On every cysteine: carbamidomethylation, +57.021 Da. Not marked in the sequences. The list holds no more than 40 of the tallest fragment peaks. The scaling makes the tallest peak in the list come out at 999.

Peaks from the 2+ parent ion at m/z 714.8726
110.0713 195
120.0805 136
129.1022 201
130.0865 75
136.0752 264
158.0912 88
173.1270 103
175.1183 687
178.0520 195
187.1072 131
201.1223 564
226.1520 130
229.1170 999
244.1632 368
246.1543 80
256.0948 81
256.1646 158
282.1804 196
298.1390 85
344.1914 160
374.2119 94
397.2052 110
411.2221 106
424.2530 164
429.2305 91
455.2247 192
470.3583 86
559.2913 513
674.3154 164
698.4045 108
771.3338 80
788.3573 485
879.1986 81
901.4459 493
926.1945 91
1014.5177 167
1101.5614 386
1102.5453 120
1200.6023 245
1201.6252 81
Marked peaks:
175.12 y1
246.15 y2
374.21 y3
559.29 y5
674.32 y6
788.36 y7
901.45 y8
1014.52 y9
1101.56 y10
229.12 b2
158.09 y1-NH3
771.33 y7-NH3
397.21 b4-H2O
201.12 a2
187.11 int(VS)
429.23 int(EVSL)
Best candidate: VEVSLLNDGQQAR, almost certain
Calculated mass: 1427.7369 Da | Share of listed intensity explained: 59% | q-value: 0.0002 | Protein: histidine kinase (cztS, A0A0K2G7R8) | Location: 378-390 | Protein's organism: Nitrospira moscoviensis

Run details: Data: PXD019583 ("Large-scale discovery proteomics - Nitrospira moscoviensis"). The biological source of the sample is Nitrospira moscoviensis. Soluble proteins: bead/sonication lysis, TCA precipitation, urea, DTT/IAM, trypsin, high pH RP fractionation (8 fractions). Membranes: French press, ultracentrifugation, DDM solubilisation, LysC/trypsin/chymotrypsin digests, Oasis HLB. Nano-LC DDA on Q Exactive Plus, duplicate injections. Digestion protease: trypsin.